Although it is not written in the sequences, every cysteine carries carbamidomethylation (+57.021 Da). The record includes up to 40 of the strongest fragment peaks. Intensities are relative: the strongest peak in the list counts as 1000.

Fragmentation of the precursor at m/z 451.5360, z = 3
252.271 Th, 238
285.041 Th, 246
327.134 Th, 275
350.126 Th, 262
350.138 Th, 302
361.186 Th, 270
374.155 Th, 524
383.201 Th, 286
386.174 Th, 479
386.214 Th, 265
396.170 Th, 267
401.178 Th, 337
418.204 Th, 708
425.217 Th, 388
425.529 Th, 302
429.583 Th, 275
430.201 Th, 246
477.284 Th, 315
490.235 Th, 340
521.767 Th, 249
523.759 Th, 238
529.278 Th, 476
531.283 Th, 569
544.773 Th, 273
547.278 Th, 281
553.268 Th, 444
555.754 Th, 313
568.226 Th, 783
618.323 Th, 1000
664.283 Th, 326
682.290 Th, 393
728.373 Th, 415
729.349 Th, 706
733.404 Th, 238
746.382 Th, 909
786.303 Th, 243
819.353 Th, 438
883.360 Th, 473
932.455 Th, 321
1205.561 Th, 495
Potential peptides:
1. M[Oxidation]PPKPAM[Oxidation]SGMHH [fairly confident]
Formula: C56H89N17O16S3 | Calculated monoisotopic mass: 1351.5835 Da | From protein: Copper(I)-binding protein (CCNA_03617, A0A0H3CFF5) | Measured neutral mass: 1351.586 Da | Order not shown by the fragments: P2-K4, A6-M7, S8-H12
Peak labels: 430.20 precursor-CH4SO^3, 568.23 y(5), 786.30 y(7), 819.35 y(8)-CH4SO, 883.36 y(8), 1205.56 y(11)

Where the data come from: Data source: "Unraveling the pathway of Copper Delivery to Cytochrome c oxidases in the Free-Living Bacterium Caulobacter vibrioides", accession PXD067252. Sample organism: Caulobacter vibrioides NA1000. The proteins underwent trypsin digestion. For these measurements the instrument was timsTOF Pro.